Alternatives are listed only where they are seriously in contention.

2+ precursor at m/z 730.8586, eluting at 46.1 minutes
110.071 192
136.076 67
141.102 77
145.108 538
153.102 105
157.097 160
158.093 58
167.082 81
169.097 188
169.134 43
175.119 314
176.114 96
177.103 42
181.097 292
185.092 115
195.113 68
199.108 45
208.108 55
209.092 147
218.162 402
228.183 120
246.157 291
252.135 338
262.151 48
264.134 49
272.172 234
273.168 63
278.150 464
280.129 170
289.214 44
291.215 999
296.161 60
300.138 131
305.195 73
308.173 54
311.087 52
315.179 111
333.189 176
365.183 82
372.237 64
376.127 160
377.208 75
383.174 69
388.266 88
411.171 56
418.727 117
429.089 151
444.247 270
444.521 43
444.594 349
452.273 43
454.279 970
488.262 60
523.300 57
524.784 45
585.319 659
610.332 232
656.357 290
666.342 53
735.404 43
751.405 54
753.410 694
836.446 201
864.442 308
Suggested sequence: [iTRAQ4plex]-TSPPT[Phospho]PAMYK[iTRAQ4plex]
Reliability: 98%
Modified residues: an iTRAQ 4-plex tag on the N-terminus, phosphorylation on T5 and an iTRAQ 4-plex tag on K10; Elemental formula: C57[13C]6H102N13[15N]2O20PS; Calculated monoisotopic mass: 1459.7026 Da; Error: +0.0 ppm; Intensity explained: 58%; Taxon: Homo sapiens; Stretches of unproven order: P3-T5
Annotation:
110.071 192 ?
136.076 67 immonium Y
141.102 77 int(PA-CO)
145.108 538 intact tag
153.102 105 ?
157.097 160 int(SP-CO)
158.093 58 ?
167.082 81 int(SP-H2O)
169.097 188 int(PA)
169.134 43 ?
175.119 314 ?
176.114 96 ?
177.103 42 ?
181.097 292 ?
185.092 115 int(SP)
195.113 68 int(PP)
199.108 45 ?
208.108 55 ?
209.092 147 ?
218.162 402 a1
228.183 120 ?
246.157 291 b1
252.135 338 ?
262.151 48 ?
264.134 49 ?
272.172 234 ?
273.168 63 ?
278.150 464 ?
280.129 170 ?
289.214 44 ?
291.215 999 y1
296.161 60 ?
300.138 131 int(PAM)
305.195 73 a2
308.173 54 ?
311.087 52 ?
315.179 111 b2-H2O
333.189 176 b2
365.183 82 ?
372.237 64 ?
376.127 160 int(PPT[Phospho])
377.208 75 y5++
383.174 69 ?
388.266 88 ?
411.171 56 ?
418.727 117 y6-H3PO4++
429.089 151 ?
444.247 270 ?
444.521 43 ?
444.594 349 ?
452.273 43 ?
454.279 970 y2
488.262 60 ?
523.300 57 ?
524.784 45 ?
585.319 659 y3
610.332 232 b5-H3PO4
656.357 290 y4
666.342 53 ?
735.404 43 ?
751.405 54 ?
753.410 694 y5
836.446 201 y6-H3PO4
864.442 308 ?

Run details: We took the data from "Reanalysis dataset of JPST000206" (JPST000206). Derived from Homo sapiens. Sample conditions: strain: HCT116; material: cells; extract: IMAC phosphopeptide enrichment; itraq mix: metastatic clone (116, 117) and non-metastatic parent clone (114, 115). Proteins were digested with trypsin. Mass spectrometer: LTQ Orbitrap Velos.